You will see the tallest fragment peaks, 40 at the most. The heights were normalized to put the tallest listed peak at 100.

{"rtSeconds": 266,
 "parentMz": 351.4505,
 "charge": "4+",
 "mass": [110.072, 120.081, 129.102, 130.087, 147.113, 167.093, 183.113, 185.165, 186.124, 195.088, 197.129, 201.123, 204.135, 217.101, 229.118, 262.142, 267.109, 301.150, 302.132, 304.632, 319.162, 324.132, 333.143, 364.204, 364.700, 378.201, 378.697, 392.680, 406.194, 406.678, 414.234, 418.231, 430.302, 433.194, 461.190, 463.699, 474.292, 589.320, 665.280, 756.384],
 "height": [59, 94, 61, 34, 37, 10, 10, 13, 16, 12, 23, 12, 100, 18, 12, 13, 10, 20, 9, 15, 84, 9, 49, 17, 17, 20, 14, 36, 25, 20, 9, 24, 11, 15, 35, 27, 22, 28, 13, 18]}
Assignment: QLVTHGHVLVDGK, probability 0.90
PTMs: none | Error: +0.0 ppm | Bonds covered: 4 of 12 | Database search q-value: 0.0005 | Taxon: Helicobacter pylori | Precursor neutral mass: 1401.773 Da
Peaks accounted for:
- imm H, 110.072
- y1-H2O, 129.102
- y1-NH3, 130.087
- y1, 147.113
- y2-H2O, 186.124
- y2, 204.135
- y3-H2O, 301.150
- y3-NH3, 302.132
- y3, 319.162
- b7-H2O^2, 378.201
- b7-NH3^2, 378.697
- y4, 418.231
- internal THGH, 433.194
- b7-NH3, 756.384

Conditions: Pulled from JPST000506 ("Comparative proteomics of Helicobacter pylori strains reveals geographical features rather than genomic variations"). Sample details: organism: Helicobacter pylori. Protein cleavage by trypsin.